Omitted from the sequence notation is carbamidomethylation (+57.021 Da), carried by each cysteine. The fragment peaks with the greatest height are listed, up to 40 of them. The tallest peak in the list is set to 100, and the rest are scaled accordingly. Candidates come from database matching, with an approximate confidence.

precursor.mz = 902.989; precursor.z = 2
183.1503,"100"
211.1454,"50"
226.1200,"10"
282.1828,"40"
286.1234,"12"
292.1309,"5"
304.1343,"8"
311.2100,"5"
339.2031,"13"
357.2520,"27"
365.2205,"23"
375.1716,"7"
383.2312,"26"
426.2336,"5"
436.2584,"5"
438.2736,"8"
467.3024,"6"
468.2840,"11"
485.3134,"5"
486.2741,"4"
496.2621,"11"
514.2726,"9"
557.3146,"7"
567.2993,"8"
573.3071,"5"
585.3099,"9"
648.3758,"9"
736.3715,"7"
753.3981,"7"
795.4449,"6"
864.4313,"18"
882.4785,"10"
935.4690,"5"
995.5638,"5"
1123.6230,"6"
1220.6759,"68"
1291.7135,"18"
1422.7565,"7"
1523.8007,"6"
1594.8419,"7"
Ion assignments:
357.2520: y3
485.3134: y4
648.3758: y5
795.4449: y6
882.4785: y7
995.5638: y8
1123.6230: y10
1220.6759: y11
1291.7135: y12
1422.7565: y13
1523.8007: y14
1594.8419: y15
211.1454: b2
282.1828: b3
383.2312: b4
514.2726: b5
585.3099: b6
467.3024: y4-H2O
468.2840: y4-NH3
753.3981: y14-H2O²⁺
365.2205: b4-H2O
496.2621: b5-H2O
567.2993: b6-H2O
183.1503: a2
486.2741: a5
557.3146: a6
226.1200: QP internal
286.1234: ATM-H2O internal
292.1309: YQ internal
304.1343: ATM internal
339.2031: QPL internal
375.1716: ATMA internal
573.3071: PGALSF internal
Candidates, best first:
1. PIATMAPGALSFYQPLK (0.99)
Modified residues: none; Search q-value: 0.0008; Observed mass: 1803.963 Da; Cleavage: one end was not made by the enzyme; Residues whose order the peaks leave open: P1-I2, G8-A9, P15-K17

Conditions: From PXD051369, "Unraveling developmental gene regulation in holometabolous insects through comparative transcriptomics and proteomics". Sample from Bombyx mori. Conditions of this sample: material: whole animal; time: egg, freshly laid (white); stage: egg. Protease for the digest: trypsin. MS instrument: Orbitrap Exploris 480 | fragmentation: HCD.